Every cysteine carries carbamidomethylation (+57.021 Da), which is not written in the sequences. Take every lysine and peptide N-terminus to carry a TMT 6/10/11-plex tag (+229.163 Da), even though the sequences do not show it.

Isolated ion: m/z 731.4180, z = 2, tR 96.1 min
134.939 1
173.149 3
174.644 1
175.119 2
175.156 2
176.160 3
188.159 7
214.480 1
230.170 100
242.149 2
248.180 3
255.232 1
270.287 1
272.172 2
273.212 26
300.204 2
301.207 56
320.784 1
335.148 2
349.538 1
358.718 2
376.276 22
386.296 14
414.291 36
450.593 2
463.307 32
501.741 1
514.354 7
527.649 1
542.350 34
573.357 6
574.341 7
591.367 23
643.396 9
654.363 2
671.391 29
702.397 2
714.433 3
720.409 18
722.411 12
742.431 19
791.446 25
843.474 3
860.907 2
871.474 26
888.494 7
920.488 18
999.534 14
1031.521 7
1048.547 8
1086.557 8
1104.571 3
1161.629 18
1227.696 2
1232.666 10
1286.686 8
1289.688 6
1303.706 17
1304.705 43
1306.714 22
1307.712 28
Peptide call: ALQEAEQSK
How sure: almost certain
Alternative assignments: nothing close
Chemical formula: C57[13C]8H110N14[15N]2O21
Calculated monoisotopic mass: 1460.8241 Da
Share of listed intensity explained: 75%
Bonds covered: 8 of 8
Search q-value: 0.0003
Protein's organism: Homo sapiens
Peak annotations:
376.276 y1+
463.307 y2+
591.367 y3+
720.409 y4+
791.446 y5+
920.488 y6+
1048.547 y7+
1161.629 y8+
301.207 b1+
414.291 b2+
542.350 b3+
671.391 b4+
742.431 b5+
871.474 b6+
999.534 b7+
1086.557 b8+
573.357 y3-H2O+
574.341 y3-NH3+
702.397 y4-H2O+
1031.521 y7-NH3+
654.363 b4-NH3+
273.212 a1+
386.296 a2+
514.354 a3+
643.396 a4+
714.433 a5+
843.474 a6+
722.411 prec-H2O++
242.149 int LQ
230.170 whole tag

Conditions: Sample organism: Homo sapiens. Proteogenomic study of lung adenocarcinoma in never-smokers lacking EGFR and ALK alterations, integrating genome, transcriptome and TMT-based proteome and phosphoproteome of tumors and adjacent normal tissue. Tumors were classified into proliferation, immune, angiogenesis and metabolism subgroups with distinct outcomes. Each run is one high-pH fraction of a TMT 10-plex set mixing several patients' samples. Recorded for this sample: material: lung tissue; clinical group: never-smoker lung adenocarcinoma without EGFR or ALK alteration; extract: tryptic peptides, high-pH reversed-phase fraction, global proteome; fraction: 6. The protein sample was treated with trypsin for digestion. Acquired on Q Exactive with HCD.